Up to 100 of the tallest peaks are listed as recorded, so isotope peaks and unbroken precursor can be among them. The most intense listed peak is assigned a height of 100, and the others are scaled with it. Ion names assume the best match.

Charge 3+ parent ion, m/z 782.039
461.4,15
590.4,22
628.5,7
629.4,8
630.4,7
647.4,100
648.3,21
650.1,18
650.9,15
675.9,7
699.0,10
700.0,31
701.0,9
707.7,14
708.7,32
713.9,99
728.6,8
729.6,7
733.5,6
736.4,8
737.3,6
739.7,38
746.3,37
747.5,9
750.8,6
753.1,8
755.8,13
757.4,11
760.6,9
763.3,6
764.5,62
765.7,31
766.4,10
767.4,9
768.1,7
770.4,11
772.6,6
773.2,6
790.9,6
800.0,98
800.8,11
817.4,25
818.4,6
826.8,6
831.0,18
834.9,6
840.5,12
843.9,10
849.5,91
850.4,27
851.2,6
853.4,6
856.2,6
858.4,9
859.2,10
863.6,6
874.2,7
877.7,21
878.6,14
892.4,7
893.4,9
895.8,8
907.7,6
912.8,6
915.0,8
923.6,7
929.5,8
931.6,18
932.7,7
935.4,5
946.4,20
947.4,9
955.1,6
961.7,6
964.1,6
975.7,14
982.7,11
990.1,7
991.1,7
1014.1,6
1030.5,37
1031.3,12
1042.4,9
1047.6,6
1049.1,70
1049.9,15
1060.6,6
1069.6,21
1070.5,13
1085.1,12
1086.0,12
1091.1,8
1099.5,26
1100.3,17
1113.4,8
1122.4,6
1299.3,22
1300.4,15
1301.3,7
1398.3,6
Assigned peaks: 461.4 y4, 590.4 y5 +E, 647.4 y6 +G, 746.3 y7 +V, 817.4 y8 +A, 946.4 y9 +E, 893.4 b8, 1042.4 b9 +C[Methylthio], 1113.4 b10 +A, 700.0 b13^2 +GEV, 800.0 b15^2 +EA, 849.5 b16^2 +V, 1049.1 b20^2, 1099.5 b21^2 +T, 929.5 y9-17, 840.5 b16-18^2, 736.4 a7, 764.5 b14^2 or b7, 648.3 y6 isotope, 747.5 y7 isotope, 818.4 y8 isotope, 947.4 y9 isotope
ID: TPFTLGFEC[Methylthio]AGEVEAVGENVTK
Match confidence: 90%
Backbone bonds with an ion: 11 of 21
Protein's organism: Bemisia tabaci
Measured neutral mass: 2343.095 Da

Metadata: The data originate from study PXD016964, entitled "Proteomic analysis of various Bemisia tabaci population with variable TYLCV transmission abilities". The specimen is from Bemisia tabaci. The sample: material: whole adult insects; medium: cotton seedlings. Digestion protease: trypsin. Recorded on LTQ Orbitrap Velos. Expect fragment mass errors of up to 0.5 m/z.